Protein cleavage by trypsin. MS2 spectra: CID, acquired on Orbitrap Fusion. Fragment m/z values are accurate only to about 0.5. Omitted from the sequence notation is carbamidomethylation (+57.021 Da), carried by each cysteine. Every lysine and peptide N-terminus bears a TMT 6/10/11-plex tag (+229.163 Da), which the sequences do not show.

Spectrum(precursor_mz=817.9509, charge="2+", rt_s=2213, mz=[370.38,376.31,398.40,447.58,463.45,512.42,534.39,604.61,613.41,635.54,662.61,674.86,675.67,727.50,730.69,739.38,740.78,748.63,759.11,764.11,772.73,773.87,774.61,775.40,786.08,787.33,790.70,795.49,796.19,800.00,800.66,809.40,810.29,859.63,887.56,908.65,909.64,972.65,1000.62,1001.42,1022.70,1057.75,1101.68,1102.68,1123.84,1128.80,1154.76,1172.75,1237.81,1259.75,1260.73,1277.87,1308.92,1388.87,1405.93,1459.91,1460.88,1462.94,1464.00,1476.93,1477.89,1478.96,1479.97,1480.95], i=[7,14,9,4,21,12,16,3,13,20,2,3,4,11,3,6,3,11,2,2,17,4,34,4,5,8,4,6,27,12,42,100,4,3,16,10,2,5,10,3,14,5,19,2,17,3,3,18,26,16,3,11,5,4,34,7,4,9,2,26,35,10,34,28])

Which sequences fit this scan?
PANTNCLTASK [firm]

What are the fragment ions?
- 809.40: parent-H2O^2
- 1237.81: y9
- 463.45: y2
- 635.54: y4
- 1101.68: b8
- 1172.75: b9
- 1123.84: y8
- 1259.75: b10
- 534.39: y3
- 887.56: b6
- 376.31: y1
- 1022.70: y7
- 613.41: b4
- 512.42: b3
- 727.50: b5
- 748.63: y5
- 1000.62: b7
- 908.65: y6
- 398.40: b2
- 370.38: a2
- 1308.92: y10
- 972.65: a7
- 1154.76: b9-H2O
- 730.69: y5-H2O
- 859.63: a6
- 1260.73: b10+i
- 909.64: y6+i
- 1102.68: b8+i